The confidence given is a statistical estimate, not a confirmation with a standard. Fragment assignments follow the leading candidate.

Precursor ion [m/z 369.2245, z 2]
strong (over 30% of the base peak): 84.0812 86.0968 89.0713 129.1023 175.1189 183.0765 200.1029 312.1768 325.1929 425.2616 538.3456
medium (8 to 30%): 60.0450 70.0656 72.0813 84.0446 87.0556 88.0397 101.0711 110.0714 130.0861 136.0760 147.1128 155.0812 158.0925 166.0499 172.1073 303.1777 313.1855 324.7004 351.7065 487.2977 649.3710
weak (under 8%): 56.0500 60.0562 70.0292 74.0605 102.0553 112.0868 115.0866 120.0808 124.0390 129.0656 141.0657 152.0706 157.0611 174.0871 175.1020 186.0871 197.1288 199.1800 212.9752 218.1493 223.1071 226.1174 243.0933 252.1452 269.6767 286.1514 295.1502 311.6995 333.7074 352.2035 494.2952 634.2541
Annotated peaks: 175.1189 = y1 +R; 425.2616 = y3 +HL; 538.3456 = y4 +L; 269.6767 = y4^2; 333.7074 = y6^2 +GA; 129.0656 = b2 +AG; 200.1029 = b3 +A; 313.1855 = b4 +L; 158.0925 = y1-NH3; 649.3710 = y6-NH3; 325.1929 = y6-NH3^2; 101.0711 = a2; 172.1073 = a3; 86.0968 = imm(L/I); 110.0714 = imm(H); 112.0868 = imm(R-NH3)
Rank 1: AGALHLR
Assignment confidence: 70%
Lower-ranked matches: AGALLHR (confidence 15%)
Observed mass: 736.434 Da

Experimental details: The analysed material came from Bos taurus. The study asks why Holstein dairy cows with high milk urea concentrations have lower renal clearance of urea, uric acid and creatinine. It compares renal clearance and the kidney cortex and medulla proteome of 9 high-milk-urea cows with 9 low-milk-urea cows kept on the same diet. Sample conditions: strain: German Holstein; material: kidney cortex and medulla; medium: total mixed ration, 15% crude protein. Digested with trypsin. Acquired on Q Exactive HF.